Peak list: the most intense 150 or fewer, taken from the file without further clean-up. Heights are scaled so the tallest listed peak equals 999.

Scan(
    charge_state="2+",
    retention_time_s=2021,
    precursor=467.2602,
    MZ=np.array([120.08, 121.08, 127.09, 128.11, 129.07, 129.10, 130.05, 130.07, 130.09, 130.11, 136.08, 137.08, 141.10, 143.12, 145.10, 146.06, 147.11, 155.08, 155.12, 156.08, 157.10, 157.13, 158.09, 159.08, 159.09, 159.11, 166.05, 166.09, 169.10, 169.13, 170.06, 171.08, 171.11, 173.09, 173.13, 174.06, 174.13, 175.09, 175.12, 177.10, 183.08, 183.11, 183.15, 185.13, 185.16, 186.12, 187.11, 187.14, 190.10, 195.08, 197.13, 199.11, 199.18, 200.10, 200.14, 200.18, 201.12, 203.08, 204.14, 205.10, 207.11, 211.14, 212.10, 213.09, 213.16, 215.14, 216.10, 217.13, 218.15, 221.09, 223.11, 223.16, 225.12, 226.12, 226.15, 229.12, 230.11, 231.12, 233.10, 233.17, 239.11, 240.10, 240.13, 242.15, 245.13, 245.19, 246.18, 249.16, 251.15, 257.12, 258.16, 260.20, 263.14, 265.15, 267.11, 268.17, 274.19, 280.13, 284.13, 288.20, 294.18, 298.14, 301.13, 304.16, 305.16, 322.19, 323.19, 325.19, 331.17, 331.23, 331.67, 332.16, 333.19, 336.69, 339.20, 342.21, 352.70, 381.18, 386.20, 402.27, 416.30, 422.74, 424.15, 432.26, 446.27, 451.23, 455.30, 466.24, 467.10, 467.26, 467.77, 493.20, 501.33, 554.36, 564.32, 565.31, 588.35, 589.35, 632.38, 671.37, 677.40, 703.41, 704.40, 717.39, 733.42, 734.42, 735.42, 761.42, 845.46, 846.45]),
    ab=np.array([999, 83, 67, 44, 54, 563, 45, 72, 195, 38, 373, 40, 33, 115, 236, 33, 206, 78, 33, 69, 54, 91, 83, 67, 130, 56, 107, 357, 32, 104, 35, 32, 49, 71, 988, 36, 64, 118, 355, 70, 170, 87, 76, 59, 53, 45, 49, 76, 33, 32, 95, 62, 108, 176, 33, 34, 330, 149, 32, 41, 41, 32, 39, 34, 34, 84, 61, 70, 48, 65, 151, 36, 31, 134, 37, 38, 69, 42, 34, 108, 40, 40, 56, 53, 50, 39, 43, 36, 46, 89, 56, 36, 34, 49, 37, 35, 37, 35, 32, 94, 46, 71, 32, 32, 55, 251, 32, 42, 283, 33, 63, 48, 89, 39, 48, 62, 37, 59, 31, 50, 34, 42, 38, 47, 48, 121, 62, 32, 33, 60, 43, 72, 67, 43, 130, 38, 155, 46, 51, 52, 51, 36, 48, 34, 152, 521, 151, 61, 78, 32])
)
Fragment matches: 175.12 [y1 +R], 322.19 [y2 +F], 451.23 [y3 +E], 564.32 [y4 +I], 677.40 [y5 +L], 339.20 [y5^2+], 734.42 [y6 +G], 200.10 [b2 +AQ], 257.12 [b3 +G], 158.09 [y1-17], 305.16 [y2-17], 717.39 [y6-17], 845.46 [y7-17], 422.74 [y7-18^2+], 183.08 [b2-17], 239.11 [b3-18], 240.10 [b3-17], 467.26 [parent^2+], 120.08 [imm(F)], 121.08 [imm(F) iso1], 323.19 [y2 iso1], 735.42 [y6 iso1], 846.45 [y7-17 iso1]
Top hit: AQGLIEFR
P(correct): 0.99
Molecular formula: C42H68N12O12
Calculated monoisotopic mass: 932.5080 Da
Precursor error: -2.3 ppm
Intensity explained: 26%
Termini: one end was not made by the enzyme
Order taken from the database: A1-Q2

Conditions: Source organism: Mus musculus. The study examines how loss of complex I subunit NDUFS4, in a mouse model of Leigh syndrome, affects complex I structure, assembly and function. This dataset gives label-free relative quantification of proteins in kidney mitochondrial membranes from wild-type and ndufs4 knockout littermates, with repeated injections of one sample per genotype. The sample: material: kidney mitochondrial membranes; genotype: wild type; health: healthy; time: age 4-5 weeks. Proteins were proteolysed with trypsin. MS/MS on Q Exactive HF, fragmentation by HCD.